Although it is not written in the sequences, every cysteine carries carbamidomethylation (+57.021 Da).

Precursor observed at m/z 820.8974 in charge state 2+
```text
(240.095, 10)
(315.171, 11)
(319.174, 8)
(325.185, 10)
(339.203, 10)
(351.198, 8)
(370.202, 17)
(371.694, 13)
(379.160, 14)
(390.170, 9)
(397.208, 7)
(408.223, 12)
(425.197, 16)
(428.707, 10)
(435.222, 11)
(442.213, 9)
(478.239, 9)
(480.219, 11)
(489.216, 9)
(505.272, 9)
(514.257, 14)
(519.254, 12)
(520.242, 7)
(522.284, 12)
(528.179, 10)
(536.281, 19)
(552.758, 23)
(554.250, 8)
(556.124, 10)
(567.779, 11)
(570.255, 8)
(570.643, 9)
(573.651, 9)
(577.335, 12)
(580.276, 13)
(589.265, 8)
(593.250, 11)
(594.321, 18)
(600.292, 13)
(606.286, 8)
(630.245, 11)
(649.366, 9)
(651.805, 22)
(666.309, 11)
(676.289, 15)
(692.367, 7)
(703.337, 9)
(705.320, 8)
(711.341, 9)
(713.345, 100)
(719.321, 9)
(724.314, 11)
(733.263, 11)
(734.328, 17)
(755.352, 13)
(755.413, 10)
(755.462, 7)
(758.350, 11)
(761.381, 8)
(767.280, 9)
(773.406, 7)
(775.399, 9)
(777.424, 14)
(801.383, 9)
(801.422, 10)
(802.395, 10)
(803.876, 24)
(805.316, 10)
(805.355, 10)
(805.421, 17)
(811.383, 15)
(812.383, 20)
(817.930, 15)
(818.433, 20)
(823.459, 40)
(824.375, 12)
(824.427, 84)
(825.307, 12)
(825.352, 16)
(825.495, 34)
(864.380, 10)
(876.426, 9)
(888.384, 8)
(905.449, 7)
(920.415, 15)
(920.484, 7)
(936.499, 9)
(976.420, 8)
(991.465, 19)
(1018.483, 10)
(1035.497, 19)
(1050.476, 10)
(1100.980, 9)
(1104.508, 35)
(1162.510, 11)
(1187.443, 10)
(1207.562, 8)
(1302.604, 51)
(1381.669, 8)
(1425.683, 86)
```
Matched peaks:
408.22  y3
536.28  y5
649.37  y6
777.42  y7
606.29  b5
864.38  b7
519.25  y5-NH3
1018.48  y9-NH3
589.27  b5-NH3
812.38  prec-NH3++
Peptide call: SKENFEEQIGAFNK
P(correct): 90%
PTMs: none | Molecular formula: C72H109N19O25 | Calculated mass: 1639.7842 Da | Error: -2.4 ppm | Share of listed intensity explained: 8% | Cleavages seen: 5 of 13 | Measured neutral mass: 1639.780 Da

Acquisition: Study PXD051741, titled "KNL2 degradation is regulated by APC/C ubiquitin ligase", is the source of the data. Origin (species): Arabidopsis thaliana. Sample details: extract: IgG bead affinity purification, in-gel tryptic digest. For digestion, trypsin was used. Instrument | maXis.